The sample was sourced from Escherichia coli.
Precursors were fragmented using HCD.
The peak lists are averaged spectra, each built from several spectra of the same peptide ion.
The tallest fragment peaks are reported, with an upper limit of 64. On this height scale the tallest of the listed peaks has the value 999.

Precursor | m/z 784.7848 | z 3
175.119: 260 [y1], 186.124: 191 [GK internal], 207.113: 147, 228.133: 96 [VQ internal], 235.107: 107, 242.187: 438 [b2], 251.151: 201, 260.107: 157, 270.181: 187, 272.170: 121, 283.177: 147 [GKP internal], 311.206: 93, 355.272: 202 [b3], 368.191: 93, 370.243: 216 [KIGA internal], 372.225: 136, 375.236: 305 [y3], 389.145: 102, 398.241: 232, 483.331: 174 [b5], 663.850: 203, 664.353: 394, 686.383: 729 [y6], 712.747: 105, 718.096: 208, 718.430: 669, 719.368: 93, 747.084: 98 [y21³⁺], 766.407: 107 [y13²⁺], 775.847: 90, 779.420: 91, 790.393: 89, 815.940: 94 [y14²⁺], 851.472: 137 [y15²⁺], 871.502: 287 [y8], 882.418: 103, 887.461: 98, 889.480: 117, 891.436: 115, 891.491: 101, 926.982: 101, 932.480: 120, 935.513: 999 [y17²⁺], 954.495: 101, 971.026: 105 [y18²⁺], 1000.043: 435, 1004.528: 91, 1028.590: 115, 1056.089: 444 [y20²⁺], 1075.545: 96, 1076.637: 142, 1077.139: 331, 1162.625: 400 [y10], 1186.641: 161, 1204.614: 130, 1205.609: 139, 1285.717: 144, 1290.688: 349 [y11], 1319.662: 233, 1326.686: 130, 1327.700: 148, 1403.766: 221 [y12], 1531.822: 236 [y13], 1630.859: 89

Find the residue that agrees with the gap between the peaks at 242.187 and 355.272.
Delta = 113.085; match: leucine or isoleucine (L/I) (residue mass 113.084).

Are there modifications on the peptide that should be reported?
None to report.

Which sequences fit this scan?
LKIGAPAAVQIQYQGKPVDLSR
Reliability: 0.99